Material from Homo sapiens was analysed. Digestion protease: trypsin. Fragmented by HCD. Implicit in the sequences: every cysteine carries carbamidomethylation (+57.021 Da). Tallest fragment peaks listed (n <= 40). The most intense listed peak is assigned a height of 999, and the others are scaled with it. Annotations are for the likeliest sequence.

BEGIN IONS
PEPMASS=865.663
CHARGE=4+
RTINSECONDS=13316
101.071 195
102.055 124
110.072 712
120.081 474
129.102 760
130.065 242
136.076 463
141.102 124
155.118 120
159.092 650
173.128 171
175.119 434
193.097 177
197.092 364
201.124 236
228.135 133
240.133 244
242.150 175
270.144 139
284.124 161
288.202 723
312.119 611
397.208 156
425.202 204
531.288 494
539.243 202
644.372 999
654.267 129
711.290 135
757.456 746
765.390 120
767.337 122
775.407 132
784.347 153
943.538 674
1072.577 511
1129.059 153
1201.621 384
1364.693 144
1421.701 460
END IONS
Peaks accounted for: y1 +R = 175.12 | y2 +I = 288.20 | y4 +NE = 531.29 | y5 +L = 644.37 | y6 +L = 757.46 | y7 +W = 943.54 | y8 +E = 1072.58 | y9 +E = 1201.62 | y10 +Y = 1364.69 | y11 +G = 1421.70 | y12++ +K = 775.41 | y18++ = 1129.06 | int. IN = 228.14 | immonium Q = 101.07 | immonium E = 102.06 | immonium H = 110.07 | immonium Y = 136.08 | immonium W = 159.09
Candidates:
* (+42.01)-M(+15.99)VSDINNGWQHLEQAEKGYEEWLLNEIR, fairly confident, 90%
Formula: C152H227N41O50S; Monoisotopic mass: 3458.6201 Da; Intensity explained: 61%; Backbone bonds with an ion: 12 of 27; Source protein: Alpha-actinin-4 (ACTN4, O43707); Protein positions: 379-406; Taxon: Homo sapiens; Measured neutral mass: 3458.623 Da